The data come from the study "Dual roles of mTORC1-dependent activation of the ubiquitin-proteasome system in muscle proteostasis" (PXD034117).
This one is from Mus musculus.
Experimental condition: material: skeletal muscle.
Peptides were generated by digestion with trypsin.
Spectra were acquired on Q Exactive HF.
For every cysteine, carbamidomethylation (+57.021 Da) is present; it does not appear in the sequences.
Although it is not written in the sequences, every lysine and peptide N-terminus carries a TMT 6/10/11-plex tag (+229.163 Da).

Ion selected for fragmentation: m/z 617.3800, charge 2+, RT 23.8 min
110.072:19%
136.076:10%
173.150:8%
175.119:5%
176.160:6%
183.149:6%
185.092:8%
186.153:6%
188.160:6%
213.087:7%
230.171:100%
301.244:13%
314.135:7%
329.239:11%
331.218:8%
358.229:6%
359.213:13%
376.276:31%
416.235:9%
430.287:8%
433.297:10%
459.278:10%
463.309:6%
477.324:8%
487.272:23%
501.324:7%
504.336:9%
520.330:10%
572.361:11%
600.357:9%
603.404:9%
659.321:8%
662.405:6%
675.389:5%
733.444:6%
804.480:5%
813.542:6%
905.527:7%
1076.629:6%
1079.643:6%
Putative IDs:
* VTAAGQTK - fairly high, 90%
Molecular formula: C48[13C]8H98N12[15N]2O16
Calculated monoisotopic mass: 1232.7494 Da
Intensity explained: 47%
Backbone bonds with an ion: 6 of 7
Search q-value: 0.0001
Protein's organism: Mus musculus
Measured neutral mass: 1232.745 Da
Order not shown by the fragments: G5-Q6
Fragment matches:
* 230.17 = tag ion
* 376.28 = y1+
* 301.24 = a1+
* 329.24 = b1+
* 572.36 = b4+
* 430.29 = b2+
* 477.32 = y2+
* 905.53 = y7+
* 501.32 = b3+
* 662.41 = y4+
* 733.44 = y5+
* 804.48 = y6+